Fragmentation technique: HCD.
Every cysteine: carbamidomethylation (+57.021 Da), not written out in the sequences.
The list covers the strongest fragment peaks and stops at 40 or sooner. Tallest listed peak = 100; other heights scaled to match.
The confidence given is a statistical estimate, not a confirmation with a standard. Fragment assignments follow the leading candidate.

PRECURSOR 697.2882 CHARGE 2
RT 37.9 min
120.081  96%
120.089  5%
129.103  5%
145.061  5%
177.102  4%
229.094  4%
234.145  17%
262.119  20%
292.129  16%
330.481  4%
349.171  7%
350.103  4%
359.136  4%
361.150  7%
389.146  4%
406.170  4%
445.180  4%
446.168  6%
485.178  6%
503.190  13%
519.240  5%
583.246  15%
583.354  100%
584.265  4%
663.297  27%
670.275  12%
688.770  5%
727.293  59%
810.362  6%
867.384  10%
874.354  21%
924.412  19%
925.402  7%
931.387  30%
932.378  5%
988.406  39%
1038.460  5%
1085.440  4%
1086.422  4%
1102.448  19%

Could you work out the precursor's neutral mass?
1392.562 Da, from (m/z − 1.00728) × 2.

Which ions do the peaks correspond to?
y2 at 234.145 | y3 at 349.171 | y5 at 583.246 | y6 at 670.275 | y7 at 727.293 | y8 at 874.354 | y9 at 931.387 | y10 at 988.406 | y11 at 1102.448 | b2 at 145.061 | b3 at 292.129 | b4 at 406.170 | y1-H2O at 129.103 | y5-CH4SO at 519.240 | y7-CH4SO at 663.297 | y8-CH4SO at 810.362 | y9-CH4SO at 867.384 | y10-CH4SO at 924.412 | y11-NH3 at 1085.440 | b4-NH3 at 389.146 | b5-H2O at 445.180 | b5-NH3 at 446.168 | b6-NH3 at 503.190 | precursor-NH3²⁺ at 688.770 | int. NGG at 229.094 | int. FN at 262.119 | int. SM[+15.9949]D at 350.103 | immonium F at 120.081

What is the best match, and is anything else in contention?
SGFNGGFGSSM[+15.9949]DSK 99%